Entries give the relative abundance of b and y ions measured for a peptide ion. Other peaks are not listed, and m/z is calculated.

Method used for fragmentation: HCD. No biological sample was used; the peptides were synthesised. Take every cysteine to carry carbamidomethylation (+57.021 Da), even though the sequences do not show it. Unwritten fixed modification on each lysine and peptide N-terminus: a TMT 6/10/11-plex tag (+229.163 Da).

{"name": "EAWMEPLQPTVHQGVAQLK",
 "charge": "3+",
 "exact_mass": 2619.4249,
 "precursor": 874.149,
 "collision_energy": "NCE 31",
 "mz_values": [359.213, 376.276, 430.250, 489.360, 555.335, 616.329, 617.418, 688.456, 703.919, 747.370, 787.524, 824.921, 844.545, 873.017, 876.412, 888.951, 917.461, 966.996, 972.604, 1002.514, 1066.543, 1086.549, 1109.663, 1131.617, 1208.731, 1214.608, 1406.832, 1412.708, 1511.777],
 "intensity_values": [8, 22, 7, 14, 34, 13, 13, 37, 36, 18, 8, 20, 67, 17, 100, 28, 18, 18, 39, 5, 7, 29, 37, 8, 6, 62, 24, 6, 14],
 "annotation": ["b1", "y1", "b2", "y2", "y8++", "b3", "y3", "y4", "y11++", "b4", "y5", "b12++", "y6", "y14++", "b5", "b13++", "b14++", "b15++", "y7", "b16++", "b17++", "b7", "y8", "y18++", "y9", "b8", "y11", "b10", "b11"]}

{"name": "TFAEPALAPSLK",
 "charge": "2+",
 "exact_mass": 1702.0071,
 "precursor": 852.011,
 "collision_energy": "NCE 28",
 "mz_values": [331.218, 376.276, 478.286, 489.360, 513.331, 549.323, 576.392, 673.445, 678.366, 744.482, 775.419, 846.456, 857.566, 928.603, 959.540, 1025.656, 1030.577, 1154.698, 1214.662, 1225.735, 1327.746, 1372.804],
 "intensity_values": [20, 25, 18, 6, 2, 23, 2, 70, 100, 26, 4, 11, 8, 3, 16, 52, 25, 7, 2, 5, 2, 4],
 "annotation": ["b1", "y1", "b2", "y2", "y8++", "b3", "y3", "y4", "b4", "y5", "b5", "b6", "y6", "y7", "b7", "y8", "b8", "y9", "b10", "y10", "b11", "y11"]}

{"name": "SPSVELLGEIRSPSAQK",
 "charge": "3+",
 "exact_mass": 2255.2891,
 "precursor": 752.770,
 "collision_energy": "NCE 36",
 "mz_values": [317.202, 376.276, 380.232, 423.748, 501.287, 501.798, 504.334, 558.340, 575.371, 600.355, 622.862, 651.372, 662.403, 705.911, 707.914, 729.398, 749.427, 759.456, 764.456, 828.978, 841.470, 842.482, 846.488, 876.988, 878.512, 922.028, 941.018, 955.566, 970.554, 1002.589, 1012.588, 1115.673, 1141.630, 1254.714, 1301.737, 1414.822, 1527.906, 1656.948],
 "intensity_values": [63, 39, 6, 3, 8, 3, 9, 87, 10, 18, 3, 8, 9, 20, 11, 39, 10, 41, 26, 11, 4, 28, 32, 3, 7, 8, 9, 17, 100, 3, 9, 5, 31, 5, 7, 5, 3, 3],
 "annotation": ["b1", "y1", "y5++", "y6++", "b3", "y7++", "y2", "y8++", "y3", "b4", "y9++", "y10++", "y4", "b11++", "y11++", "b5", "b12++", "y5", "y12++", "y13++", "b14++", "b6", "y6", "b15++", "y14++", "y15++", "b16++", "b7", "y16++", "y7", "b8", "y8", "b9", "b10", "y10", "y11", "y12", "y13"]}

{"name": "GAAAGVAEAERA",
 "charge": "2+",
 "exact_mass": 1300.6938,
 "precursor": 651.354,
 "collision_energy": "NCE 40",
 "mz_values": [246.156, 287.192, 358.229, 375.199, 429.266, 446.236, 500.303, 557.324, 575.278, 606.830, 646.315, 656.393, 727.430, 745.384, 802.405, 856.473, 873.442, 927.510, 944.480, 1015.517, 1056.552],
 "intensity_values": [46, 35, 44, 20, 40, 49, 30, 100, 7, 16, 13, 82, 54, 4, 21, 44, 22, 17, 24, 9, 14],
 "annotation": ["y2", "b1", "b2", "y3", "b3", "y4", "b4", "b5", "y5", "b11++", "y6", "b6", "b7", "y7", "y8", "b8", "y9", "b9", "y10", "y11", "b10"]}

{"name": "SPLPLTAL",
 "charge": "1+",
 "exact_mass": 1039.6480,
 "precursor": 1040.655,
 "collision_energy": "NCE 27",
 "mz_values": [304.187, 317.202, 414.255, 514.324, 527.339, 624.392, 627.408, 724.460, 737.476, 838.524, 909.561],
 "intensity_values": [2, 23, 2, 34, 100, 3, 1, 35, 33, 33, 35],
 "annotation": ["y3", "b1", "b2", "y5", "b3", "b4", "y6", "y7", "b5", "b6", "b7"]}